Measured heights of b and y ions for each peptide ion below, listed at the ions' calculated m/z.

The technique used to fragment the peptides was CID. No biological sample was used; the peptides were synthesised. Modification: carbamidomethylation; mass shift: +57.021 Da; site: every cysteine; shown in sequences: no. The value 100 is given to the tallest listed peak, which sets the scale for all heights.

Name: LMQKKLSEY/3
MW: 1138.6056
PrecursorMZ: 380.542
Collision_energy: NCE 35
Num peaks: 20
182.081 31 y1
245.132 14 b2
251.146 1 b4++
311.124 1 y2
315.194 1 b5++
320.171 2 y5++
371.736 9 b6++
373.190 2 b3
398.156 1 y3
415.252 2 b7++
448.248 23 y7++
479.773 100 b8++
501.285 1 b4
511.240 1 y4
513.768 59 y8++
629.380 1 b5
639.335 1 y5
742.464 1 b6
767.430 1 y6
829.496 1 b7

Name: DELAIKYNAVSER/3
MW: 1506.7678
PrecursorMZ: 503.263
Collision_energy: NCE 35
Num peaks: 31
175.119 1 y1
196.100 1 y3++
245.077 54 b2
281.153 1 y5++
304.162 1 y2
335.692 1 b6++
338.175 1 y6++
358.161 30 b3
391.194 34 y3
417.224 1 b7++
419.706 5 y7++
429.198 30 b4
474.245 5 b8++
483.754 31 y8++
490.262 24 y4
509.764 4 b9++
540.296 59 y9++
542.282 12 b5
559.298 13 b10++
561.299 4 y5
575.814 84 y10++
602.814 1 b11++
632.356 100 y11++
670.377 1 b6
675.342 1 y6
696.878 1 y12++
833.440 1 b7
838.405 1 y7
947.483 1 b8
1018.520 6 b9
1117.589 1 b10

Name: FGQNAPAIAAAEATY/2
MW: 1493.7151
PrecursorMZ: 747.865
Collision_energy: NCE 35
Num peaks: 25
283.129 10 y2
333.156 7 b3
354.166 6 y3
447.199 8 b4
483.209 12 y4
518.236 54 b5
554.246 18 y5
615.289 4 b6
625.283 40 y6
686.326 12 b7
696.320 84 y7
799.410 91 b8
809.404 11 y8
870.447 44 b9
880.441 3 y9
941.484 30 b10
977.494 100 y10
1012.521 19 b11
1048.531 10 y11
1141.564 16 b12
1162.574 3 y12
1212.601 17 b13
1290.632 1 y13
1313.648 3 b14
1347.654 1 y14

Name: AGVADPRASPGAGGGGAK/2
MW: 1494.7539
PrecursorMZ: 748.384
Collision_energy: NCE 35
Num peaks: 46
218.150 1 y2
228.134 1 b3
275.171 1 y3
299.171 1 b4
332.193 1 y4
336.177 1 y9++
379.693 1 y10++
389.214 1 y5
413.214 1 b9++
414.198 2 b5
415.212 1 y11++
446.236 1 y6
461.741 1 b10++
490.251 1 b11++
493.262 1 y12++
511.251 1 b6
517.273 1 y7
541.789 100 y13++
554.281 1 b13++
574.294 1 y8
599.302 1 y14++
611.302 1 b15++
634.821 1 y15++
639.813 1 b16++
667.352 1 b7
671.347 3 y9
675.331 1 b17++
684.355 2 y16++
712.866 1 y17++
738.389 1 b8
758.379 1 y10
825.421 2 b9
829.416 2 y11
922.474 1 b10
979.496 1 b11
985.517 1 y12
1050.533 1 b12
1082.570 12 y13
1107.554 1 b13
1164.576 1 b14
1197.597 1 y14
1221.597 1 b15
1268.634 1 y15
1278.619 1 b16
1349.656 2 b17
1367.703 1 y16